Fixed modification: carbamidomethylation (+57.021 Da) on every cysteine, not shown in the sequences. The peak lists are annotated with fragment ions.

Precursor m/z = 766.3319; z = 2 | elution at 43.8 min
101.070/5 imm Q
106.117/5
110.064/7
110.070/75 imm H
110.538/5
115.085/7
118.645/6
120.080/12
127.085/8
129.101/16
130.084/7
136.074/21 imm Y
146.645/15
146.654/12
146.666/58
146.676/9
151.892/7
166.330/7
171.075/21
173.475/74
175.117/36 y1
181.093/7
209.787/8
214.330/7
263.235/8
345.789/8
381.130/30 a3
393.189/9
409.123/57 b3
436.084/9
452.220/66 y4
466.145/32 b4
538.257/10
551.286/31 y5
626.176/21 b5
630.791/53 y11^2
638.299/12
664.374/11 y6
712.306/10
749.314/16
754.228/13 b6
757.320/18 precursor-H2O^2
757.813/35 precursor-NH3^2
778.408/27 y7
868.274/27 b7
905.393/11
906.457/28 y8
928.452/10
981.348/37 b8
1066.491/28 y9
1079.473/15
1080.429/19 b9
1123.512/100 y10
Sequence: CQ(-17.03)HGCQNLVGGYR [0.90]
Elemental formula: C62H94N22O20S2; Calculated monoisotopic mass: 1530.6456 Da; Precursor error: +2.4 ppm; Bond coverage: 9 of 12; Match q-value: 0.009; Species: Labeo rohita; Observed mass: 1530.649 Da; Order taken from the database: C1-Q2, G10-Y12

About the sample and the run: The analysed material came from Labeo rohita. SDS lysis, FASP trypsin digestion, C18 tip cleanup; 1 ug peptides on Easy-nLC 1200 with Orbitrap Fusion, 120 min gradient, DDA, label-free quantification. The digestion used trypsin. Which instrument and fragmentation? Orbitrap Fusion and HCD.